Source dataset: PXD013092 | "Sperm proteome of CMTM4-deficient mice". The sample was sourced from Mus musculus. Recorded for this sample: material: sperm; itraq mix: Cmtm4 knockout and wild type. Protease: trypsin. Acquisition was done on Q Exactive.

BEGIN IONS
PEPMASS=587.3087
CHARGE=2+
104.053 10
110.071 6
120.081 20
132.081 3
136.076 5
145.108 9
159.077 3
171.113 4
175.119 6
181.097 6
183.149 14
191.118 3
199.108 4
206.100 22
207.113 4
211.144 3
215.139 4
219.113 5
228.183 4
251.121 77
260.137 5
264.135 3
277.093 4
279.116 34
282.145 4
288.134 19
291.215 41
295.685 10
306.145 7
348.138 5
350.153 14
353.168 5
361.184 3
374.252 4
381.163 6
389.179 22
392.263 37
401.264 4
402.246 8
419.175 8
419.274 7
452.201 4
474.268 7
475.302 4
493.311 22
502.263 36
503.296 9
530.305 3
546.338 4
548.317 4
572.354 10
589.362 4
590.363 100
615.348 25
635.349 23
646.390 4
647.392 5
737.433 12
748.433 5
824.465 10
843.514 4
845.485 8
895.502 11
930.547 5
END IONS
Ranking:
  MFASFPTTK[+144.1021] (confidence 99%)
Mods: an iTRAQ 4-plex tag on K9; Precursor error: +0.6 ppm; Matched intensity: 62%; Precursor neutral mass: 1172.603 Da; Order taken from the database: M1-F2
Peak annotations: 590.363 is y4 | 251.121 is a2 | 291.215 is y1 | 392.263 is y2 | 279.116 is b2 | 493.311 is y3 | 120.081 is immonium F | 288.134 is internal FAS-H2O | 350.153 is b3 | 737.433 is y5 | 895.502 is y7 | 295.685 is y4^2 | 572.354 is y4-H2O | 824.465 is y6 | 104.053 is immonium M | 145.108 is cleaved tag | 419.175 is b4-H2O | 306.145 is internal FAS | 181.097 is internal PT-H2O | 219.113 is internal FA | 374.252 is y2-H2O | 475.302 is y3-H2O | 199.108 is internal PT | 171.113 is internal PT-CO | 159.077 is internal AS | 191.118 is internal FA-CO